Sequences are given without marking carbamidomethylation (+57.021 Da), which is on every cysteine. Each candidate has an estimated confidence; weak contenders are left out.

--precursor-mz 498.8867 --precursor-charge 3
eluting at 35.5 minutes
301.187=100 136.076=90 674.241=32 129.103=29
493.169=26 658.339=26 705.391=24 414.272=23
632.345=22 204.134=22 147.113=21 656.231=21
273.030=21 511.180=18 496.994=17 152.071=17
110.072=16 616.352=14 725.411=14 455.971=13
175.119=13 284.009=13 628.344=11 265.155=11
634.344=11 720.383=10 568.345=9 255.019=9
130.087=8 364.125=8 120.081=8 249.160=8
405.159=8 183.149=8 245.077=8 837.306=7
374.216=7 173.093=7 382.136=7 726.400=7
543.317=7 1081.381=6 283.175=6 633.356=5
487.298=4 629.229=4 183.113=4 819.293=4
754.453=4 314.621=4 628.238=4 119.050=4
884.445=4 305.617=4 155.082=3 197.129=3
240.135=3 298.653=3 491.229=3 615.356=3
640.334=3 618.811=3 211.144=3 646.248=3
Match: EDHEYYN[Deamidated]EIPGK
Confidence in the match: 99%
Elemental formula: C66H91N15O25
Error: +4.8 ppm
Backbone bonds with an ion: 10 of 11
Organism: Homo sapiens
Precursor neutral mass: 1493.638 Da
Peak assignments:
301.187: y3+
136.076: immonium Y
674.241: b5+
129.103: y1-H2O+
493.169: b4-H2O+
658.339: y6+
414.272: y4+
204.134: y2+
147.113: y1+
656.231: b5-H2O+
511.180: b4+
110.072: immonium H
130.087: y1-NH3+
364.125: b3-H2O+
183.149: internal IP-CO
245.077: b2+
837.306: b6+
382.136: b3+
543.317: y5+
1081.381: b8+
283.175: y3-H2O+
819.293: b6-H2O+
155.082: internal PG
640.334: y6-H2O+
211.144: internal IP
646.248: a5+

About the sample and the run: Sample: Homo sapiens. Proteins were digested with trypsin. The fragmentation method was HCD.